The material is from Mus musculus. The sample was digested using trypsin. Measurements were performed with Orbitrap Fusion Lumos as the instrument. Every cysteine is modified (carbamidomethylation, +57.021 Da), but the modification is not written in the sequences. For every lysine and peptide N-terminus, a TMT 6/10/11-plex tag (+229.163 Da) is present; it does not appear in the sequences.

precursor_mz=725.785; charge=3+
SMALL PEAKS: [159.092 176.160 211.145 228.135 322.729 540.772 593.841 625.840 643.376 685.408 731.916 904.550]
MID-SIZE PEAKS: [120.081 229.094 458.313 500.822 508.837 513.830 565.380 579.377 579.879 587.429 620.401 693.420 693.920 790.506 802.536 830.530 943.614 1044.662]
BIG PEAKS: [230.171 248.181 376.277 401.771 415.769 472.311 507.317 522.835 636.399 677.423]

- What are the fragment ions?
    159.09 Imm-W
  228.14 internal IN
  229.09 internal NN
  230.17 whole tag
  322.73 b2++
  376.28 y1
  415.77 b3++
  472.31 b4++
  507.32 y2
  513.83 b5-H2O++
  522.84 b5++
  579.38 b6++
  579.88 b6++ 13C
  587.43 b1
  620.40 y3
  636.40 b7++
  677.42 y4
  693.42 b8++
  693.92 b8++ 13C
  790.51 y5
  802.54 a3
  830.53 b3
  904.55 y6
  943.61 b4
  1044.66 b5

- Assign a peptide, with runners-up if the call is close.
  KGWLTINNIGIMK
P(correct): 99%

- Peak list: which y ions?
  y1, y2, y3, y4, y5 and y6.

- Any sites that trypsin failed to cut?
  The count is 1, after K1.

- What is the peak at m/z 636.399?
  You are looking at b7++ at m/z 636.399, which corresponds to the first 7 residues (KGWLTIN), charge 2+.

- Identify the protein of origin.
  Dynamin-1 (Dnm1, P39053), residues 523 to 535.